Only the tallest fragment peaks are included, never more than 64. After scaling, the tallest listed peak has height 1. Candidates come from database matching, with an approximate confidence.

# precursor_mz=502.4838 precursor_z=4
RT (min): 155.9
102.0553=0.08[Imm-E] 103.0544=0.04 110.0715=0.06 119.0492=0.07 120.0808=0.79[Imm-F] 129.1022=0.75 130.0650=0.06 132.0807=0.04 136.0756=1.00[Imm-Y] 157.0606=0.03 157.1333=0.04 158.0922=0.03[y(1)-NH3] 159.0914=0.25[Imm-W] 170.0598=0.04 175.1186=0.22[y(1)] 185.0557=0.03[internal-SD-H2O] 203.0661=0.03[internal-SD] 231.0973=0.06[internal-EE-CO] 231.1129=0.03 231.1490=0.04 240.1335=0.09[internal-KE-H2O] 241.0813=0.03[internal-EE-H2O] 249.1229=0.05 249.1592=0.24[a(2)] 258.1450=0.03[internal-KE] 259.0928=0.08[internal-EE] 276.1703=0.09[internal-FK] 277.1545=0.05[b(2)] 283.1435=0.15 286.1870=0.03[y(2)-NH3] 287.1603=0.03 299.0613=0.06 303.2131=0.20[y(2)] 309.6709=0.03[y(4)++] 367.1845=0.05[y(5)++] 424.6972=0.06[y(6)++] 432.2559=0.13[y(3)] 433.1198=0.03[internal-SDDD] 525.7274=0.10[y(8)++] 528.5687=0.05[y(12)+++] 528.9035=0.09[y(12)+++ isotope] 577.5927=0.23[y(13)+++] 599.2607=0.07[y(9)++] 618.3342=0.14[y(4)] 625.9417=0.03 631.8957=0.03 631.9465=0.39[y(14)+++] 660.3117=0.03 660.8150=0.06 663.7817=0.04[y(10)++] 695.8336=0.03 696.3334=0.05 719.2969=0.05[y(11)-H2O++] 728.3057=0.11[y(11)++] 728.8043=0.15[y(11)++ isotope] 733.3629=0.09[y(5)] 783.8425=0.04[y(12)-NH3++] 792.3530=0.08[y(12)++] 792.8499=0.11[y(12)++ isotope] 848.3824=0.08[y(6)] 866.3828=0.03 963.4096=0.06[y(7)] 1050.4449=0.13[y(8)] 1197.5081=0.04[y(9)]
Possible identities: {"IYFKEEFSDDDWEKR": "almost certain, 99%"}
Modifications: none; Calculated monoisotopic mass: 2005.9058 Da; Error: +0.2 ppm; Intensity explained: 77%; Backbone bonds with an ion: 14 of 14; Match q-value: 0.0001; Protein match: Calreticulin (bma-crt-1, A0A0J9XSV8); Residues: 36-50; Taxon: Brugia malayi; Neutral mass: 2005.906 Da; Order taken from the database: none

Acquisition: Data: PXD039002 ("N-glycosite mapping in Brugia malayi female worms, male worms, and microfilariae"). The sample under study is from Brugia malayi. The sample: material: whole worms; time: adult male; treatment: PNGase F deglycosylation in 18O water; extract: total tryptic peptides (no enrichment). Peptides were produced with trypsin as the protease. Recorded on Q Exactive.